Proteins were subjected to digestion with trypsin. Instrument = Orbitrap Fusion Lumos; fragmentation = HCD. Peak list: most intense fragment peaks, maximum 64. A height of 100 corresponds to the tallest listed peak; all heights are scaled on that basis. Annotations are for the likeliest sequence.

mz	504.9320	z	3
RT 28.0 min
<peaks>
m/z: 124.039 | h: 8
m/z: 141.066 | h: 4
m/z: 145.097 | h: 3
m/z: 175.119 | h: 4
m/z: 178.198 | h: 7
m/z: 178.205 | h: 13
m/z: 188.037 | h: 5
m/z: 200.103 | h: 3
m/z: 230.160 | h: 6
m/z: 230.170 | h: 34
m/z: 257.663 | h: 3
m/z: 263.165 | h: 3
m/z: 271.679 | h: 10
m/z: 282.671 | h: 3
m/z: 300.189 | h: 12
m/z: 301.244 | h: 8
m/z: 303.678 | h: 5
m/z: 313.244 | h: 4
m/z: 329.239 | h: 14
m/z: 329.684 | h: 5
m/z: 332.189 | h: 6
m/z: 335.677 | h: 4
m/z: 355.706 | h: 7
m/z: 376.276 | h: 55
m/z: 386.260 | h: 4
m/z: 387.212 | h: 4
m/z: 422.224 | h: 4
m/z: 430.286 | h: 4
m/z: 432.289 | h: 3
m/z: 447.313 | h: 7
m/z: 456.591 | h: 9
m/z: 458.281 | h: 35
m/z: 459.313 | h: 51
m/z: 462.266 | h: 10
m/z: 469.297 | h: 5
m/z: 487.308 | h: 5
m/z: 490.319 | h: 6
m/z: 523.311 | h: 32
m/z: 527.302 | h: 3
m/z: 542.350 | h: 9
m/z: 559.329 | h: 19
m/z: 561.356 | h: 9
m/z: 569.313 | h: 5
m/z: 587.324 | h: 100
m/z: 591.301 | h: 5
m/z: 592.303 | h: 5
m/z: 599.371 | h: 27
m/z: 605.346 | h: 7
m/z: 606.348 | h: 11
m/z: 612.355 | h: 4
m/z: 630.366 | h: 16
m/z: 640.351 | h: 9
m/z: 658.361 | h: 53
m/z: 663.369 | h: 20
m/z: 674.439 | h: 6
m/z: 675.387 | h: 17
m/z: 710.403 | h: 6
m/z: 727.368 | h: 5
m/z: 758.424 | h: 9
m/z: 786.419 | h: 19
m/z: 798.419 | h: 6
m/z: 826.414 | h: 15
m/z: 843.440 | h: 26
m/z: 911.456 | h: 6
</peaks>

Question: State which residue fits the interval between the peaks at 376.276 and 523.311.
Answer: The gap comes to 147.035. The residue that fits is methionine (M) with oxidation, residue mass 147.035.

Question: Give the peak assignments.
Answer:
376.276: y1 +K(+229.16)
523.311: y2 +M(+15.99)
335.677: y3(2+) +M(+15.99)
727.368: y4 +G
329.239: b1 +(+229.16)-V
458.281: b2 +E
587.324: b3 +E
658.361: b4 +A
786.419: b5 +Q
843.440: b6 +G
459.313: y2-CH4SO
606.348: y3-CH4SO
303.678: y3-CH4SO(2+)
663.369: y4-CH4SO
569.313: b3-H2O
640.351: b4-H2O
826.414: b6-NH3
301.244: a1
430.286: a2
559.329: a3
630.366: a4
758.424: a5
200.103: AQ internal
230.170: intact tag

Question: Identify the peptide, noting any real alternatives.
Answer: (+229.16)-VEEAQGM(+15.99)M(+15.99)K(+229.16) [firm]

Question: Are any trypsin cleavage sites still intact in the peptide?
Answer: Missed sites: 0.

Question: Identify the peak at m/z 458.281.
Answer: The ion b2 accounts for m/z 458.281: the first 2 residues (VE), charge 1+.

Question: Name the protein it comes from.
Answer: Luc7-like protein 3 (Luc7l3, Q5SUF2), residues 152 to 160.